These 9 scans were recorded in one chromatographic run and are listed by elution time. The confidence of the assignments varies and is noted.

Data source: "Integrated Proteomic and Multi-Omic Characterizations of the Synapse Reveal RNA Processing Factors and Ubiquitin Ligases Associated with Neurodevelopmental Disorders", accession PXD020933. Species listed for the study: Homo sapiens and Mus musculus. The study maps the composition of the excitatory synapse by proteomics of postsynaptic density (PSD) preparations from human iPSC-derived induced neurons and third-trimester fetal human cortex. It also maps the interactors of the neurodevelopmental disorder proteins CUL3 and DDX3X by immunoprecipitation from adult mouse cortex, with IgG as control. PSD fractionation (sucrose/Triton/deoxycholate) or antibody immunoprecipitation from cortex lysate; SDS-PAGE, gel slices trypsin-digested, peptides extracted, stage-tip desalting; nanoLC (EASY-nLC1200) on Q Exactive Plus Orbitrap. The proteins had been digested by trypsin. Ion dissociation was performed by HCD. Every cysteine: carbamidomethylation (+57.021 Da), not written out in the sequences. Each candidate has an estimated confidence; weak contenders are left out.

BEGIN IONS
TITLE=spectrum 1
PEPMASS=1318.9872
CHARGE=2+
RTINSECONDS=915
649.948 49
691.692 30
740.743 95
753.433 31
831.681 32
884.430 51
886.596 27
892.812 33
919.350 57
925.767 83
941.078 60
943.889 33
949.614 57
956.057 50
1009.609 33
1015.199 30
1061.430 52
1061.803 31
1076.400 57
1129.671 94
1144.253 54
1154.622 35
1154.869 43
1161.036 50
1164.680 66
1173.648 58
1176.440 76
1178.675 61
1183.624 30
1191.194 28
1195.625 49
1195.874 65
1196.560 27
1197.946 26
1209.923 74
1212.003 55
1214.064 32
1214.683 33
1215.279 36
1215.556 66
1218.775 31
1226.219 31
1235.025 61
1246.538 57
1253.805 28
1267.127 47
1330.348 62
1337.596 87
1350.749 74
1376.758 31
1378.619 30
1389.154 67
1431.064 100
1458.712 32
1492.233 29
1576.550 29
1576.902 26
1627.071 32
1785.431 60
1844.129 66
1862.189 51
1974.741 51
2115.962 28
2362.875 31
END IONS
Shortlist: unassigned

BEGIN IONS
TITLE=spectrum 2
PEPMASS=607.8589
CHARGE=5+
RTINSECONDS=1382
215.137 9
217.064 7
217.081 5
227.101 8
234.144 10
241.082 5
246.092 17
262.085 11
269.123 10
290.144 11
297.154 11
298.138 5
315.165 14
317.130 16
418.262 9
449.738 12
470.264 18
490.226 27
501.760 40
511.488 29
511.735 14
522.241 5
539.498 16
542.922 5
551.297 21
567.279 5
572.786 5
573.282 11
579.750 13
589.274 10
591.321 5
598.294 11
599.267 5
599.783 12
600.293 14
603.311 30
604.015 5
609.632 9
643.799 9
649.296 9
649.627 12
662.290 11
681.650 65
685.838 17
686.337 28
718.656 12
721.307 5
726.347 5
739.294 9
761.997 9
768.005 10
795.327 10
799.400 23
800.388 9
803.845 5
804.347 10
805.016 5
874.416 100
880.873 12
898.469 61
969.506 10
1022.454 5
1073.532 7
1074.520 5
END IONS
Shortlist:
1. M(ox)NEDTQEEPGKSEEEKDSESHLAEDR 0.90
Protein match: Ankyrin-2 (ANK2, Q01484)
Peaks accounted for:
262.085  b2
290.144  y2
490.226  y4
522.241  y9++
579.750  y10++
603.311  y5
643.799  y11++
649.296  y17+++
649.627  y17+++ isotope
681.650  y18+++
880.873  y15++

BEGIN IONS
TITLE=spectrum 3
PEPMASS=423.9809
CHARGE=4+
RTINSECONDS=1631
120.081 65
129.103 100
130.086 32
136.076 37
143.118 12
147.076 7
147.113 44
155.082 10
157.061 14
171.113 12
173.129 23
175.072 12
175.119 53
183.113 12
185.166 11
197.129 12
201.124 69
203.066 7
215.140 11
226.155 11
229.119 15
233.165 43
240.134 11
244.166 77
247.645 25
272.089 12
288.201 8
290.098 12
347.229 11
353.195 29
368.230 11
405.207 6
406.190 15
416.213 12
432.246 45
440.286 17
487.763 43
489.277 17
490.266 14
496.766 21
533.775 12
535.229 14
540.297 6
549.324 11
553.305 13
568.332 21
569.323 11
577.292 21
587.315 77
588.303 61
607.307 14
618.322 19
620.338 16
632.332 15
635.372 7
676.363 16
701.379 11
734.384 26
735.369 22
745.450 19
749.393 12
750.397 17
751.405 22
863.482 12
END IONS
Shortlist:
1. KGLSSDLEGEKTTSLK 0.90
Protein match: A-kinase anchor protein 12 (AKAP12, Q02952)
Peaks accounted for:
129.103  y1-H2O
130.086  y1-NH3
147.113  y1
272.089  internal SSD-H2O
290.098  internal SSD
347.229  y3
368.230  b4-H2O
416.213  internal GEKT
432.246  y8++
487.763  y9-H2O++
496.766  y9++
549.324  y5
553.305  y10++
588.303  b6
701.379  b7
863.482  y8

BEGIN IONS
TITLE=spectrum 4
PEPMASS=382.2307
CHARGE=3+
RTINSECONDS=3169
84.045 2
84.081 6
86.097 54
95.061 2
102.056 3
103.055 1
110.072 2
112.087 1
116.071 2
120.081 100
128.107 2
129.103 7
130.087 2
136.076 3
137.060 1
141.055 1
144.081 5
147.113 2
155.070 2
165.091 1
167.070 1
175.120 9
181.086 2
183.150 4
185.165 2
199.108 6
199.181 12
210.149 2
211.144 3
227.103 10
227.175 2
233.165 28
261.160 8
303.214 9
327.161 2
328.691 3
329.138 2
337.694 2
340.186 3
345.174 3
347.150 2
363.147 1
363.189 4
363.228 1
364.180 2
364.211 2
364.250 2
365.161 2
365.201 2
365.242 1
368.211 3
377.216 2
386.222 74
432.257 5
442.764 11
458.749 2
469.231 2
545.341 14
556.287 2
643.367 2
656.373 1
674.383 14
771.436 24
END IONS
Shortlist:
1. FLLPELEKR 0.99
Peaks accounted for:
84.045  imm. E-H2O
84.081  imm. K-NH3
86.097  imm. L/I
102.056  imm. E
112.087  imm. R-NH3
120.081  imm. F
175.120  y1
183.150  internal LP-CO
199.108  internal PE-CO
199.181  internal LL-CO
211.144  internal LP
227.103  internal PE
227.175  internal LL
233.165  a2
261.160  b2
303.214  y2
328.691  y5-H2O++
337.694  y5++
340.186  internal LPE
377.216  y6-H2O++
386.222  y6++
432.257  y3
442.764  y7++
469.231  internal PELE
545.341  y4
656.373  y5-H2O
674.383  y5
771.436  y6

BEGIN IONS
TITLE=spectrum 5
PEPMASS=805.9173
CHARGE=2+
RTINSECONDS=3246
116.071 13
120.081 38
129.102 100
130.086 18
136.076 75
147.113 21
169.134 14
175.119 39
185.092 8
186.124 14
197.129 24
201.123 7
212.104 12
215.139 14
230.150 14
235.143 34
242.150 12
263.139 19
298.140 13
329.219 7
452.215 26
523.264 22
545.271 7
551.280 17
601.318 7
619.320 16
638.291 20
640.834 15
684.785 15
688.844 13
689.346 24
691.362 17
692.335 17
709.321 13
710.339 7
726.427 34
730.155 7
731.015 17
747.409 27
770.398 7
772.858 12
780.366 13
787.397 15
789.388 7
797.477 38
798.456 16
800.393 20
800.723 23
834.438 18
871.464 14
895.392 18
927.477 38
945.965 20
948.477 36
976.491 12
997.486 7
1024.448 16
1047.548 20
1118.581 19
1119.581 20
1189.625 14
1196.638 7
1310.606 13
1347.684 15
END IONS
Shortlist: no reliable match

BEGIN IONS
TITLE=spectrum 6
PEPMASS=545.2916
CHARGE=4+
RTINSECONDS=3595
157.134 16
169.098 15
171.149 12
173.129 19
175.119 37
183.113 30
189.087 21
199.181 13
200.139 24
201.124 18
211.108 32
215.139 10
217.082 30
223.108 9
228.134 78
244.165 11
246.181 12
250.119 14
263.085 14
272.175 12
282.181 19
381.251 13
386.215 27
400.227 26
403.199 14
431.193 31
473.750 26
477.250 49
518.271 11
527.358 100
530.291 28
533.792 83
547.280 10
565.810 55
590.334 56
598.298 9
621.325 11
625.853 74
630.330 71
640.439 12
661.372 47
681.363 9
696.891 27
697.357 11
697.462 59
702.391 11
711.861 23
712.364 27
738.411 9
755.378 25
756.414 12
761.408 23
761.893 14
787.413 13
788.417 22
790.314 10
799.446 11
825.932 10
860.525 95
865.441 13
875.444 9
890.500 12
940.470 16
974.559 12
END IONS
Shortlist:
1. VAKLEQSYEALCELAAARR 0.90
Protein match: Spectrin beta chain, non-erythrocytic 2 (SPTBN2, O15020)
Peaks accounted for:
175.119  y1
282.181  b3-NH3
473.750  y8++
530.291  y9++
565.810  y10++
621.325  y11-H2O++
630.330  y11++
711.861  y12++
712.364  y12++ isotope
738.411  b7-H2O
755.378  y13++
940.470  y16++
Probable second peptide in the scan: LNYGIPAIVK, charge 2, m/z 544.33; its peaks: b2 228.134, y2 246.181, y5 527.358, y6 640.439, y7 697.462, y8 860.525

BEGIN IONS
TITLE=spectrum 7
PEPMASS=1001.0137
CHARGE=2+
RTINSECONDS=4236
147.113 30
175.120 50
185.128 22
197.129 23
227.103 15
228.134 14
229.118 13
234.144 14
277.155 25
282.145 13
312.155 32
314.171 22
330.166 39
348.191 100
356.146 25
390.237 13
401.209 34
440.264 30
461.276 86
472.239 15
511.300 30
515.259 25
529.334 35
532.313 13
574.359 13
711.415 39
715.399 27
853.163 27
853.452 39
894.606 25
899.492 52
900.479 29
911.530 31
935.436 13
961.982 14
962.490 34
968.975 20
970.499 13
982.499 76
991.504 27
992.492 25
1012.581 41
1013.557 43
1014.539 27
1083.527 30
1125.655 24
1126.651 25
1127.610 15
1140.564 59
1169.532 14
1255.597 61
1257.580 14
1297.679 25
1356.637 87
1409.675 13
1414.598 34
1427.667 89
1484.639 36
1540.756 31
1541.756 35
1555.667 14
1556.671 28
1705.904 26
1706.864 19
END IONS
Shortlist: none found

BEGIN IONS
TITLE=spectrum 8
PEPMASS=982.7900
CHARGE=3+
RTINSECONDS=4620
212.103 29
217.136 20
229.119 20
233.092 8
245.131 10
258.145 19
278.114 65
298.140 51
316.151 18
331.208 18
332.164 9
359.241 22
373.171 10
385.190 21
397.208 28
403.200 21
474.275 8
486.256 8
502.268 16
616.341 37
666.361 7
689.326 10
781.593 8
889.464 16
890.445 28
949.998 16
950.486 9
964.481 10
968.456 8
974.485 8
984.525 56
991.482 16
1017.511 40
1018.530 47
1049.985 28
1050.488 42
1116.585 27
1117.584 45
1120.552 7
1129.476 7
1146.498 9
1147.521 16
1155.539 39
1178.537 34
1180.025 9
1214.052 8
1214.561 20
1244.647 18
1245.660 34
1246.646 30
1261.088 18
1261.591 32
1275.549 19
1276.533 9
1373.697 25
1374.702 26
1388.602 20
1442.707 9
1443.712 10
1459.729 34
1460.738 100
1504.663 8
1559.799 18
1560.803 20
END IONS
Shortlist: not identified

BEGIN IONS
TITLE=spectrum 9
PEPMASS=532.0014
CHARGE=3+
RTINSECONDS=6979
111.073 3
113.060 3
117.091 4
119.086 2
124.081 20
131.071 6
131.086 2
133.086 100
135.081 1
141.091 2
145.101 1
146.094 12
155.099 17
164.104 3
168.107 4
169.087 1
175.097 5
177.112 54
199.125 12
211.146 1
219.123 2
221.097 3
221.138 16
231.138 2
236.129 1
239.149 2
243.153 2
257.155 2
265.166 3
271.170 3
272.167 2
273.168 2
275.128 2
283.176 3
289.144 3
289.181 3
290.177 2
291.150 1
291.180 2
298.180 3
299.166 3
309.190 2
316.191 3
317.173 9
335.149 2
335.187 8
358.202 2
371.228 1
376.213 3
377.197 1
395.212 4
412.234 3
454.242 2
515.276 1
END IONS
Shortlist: unknown